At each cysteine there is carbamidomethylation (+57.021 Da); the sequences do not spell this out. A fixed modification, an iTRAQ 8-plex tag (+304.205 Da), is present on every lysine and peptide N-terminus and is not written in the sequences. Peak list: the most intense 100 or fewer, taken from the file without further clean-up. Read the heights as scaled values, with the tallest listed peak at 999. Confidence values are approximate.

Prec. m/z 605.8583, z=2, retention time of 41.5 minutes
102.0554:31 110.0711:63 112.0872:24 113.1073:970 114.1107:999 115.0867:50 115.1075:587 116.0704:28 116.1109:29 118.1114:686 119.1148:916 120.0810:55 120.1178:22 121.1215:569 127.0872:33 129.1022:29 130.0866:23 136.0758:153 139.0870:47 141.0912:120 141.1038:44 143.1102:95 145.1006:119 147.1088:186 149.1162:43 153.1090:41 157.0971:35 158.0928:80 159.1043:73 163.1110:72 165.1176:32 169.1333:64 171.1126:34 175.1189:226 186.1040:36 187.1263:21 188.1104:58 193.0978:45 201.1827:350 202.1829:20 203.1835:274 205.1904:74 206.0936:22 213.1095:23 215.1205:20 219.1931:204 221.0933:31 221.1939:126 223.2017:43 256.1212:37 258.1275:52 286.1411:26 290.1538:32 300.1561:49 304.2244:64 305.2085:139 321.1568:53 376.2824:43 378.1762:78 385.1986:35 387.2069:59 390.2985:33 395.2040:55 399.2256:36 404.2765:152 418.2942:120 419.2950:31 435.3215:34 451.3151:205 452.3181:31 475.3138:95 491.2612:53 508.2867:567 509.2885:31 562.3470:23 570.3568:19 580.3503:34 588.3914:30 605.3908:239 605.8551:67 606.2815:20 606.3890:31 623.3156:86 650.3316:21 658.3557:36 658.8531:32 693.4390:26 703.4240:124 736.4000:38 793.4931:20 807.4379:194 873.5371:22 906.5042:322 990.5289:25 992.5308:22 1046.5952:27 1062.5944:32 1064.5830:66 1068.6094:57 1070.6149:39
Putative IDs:
1. VAIDLGYR	secure, 99%
PTMs: only the fixed ones | Elemental formula: C48[13C]7H91N14[15N]O15 | Calculated monoisotopic mass: 1209.7024 Da | Mass error: -0.3 ppm | Intensity explained: 60% | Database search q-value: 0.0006
Peak assignments: 112.0872 = imm(R-NH3), 113.1073 = tag reporter, 114.1107 = tag reporter, 115.1075 = tag reporter, 116.1109 = tag reporter, 118.1114 = tag reporter, 119.1148 = tag reporter, 120.1178 = tag reporter, 121.1215 = tag reporter, 136.0758 = imm(Y), 158.0928 = y(1)-NH3, 175.1189 = y(1), 286.1411 = int(DLG), 300.1561 = int(AID), 321.1568 = y(2)-NH3, 376.2824 = a(1), 378.1762 = y(3)-NH3, 395.2040 = y(3), 399.2256 = int(IDLG), 404.2765 = b(1), 475.3138 = b(2), 491.2612 = y(4)-NH3, 508.2867 = y(4), 509.2885 = y(4) isotope, 588.3914 = b(3), 605.8551 = precursor 2+, 623.3156 = y(5), 703.4240 = b(4), 736.4000 = y(6), 807.4379 = y(7), 873.5371 = b(6)

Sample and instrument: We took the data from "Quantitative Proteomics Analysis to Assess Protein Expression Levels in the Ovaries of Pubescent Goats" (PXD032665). Sample origin: Capra hircus. The sample: strain: Anhui white goat; material: ovary; itraq mix: prepubertal and pubertal ovaries. The peptides come from proteins digested with trypsin. Analysis was carried out on Q Exactive HF.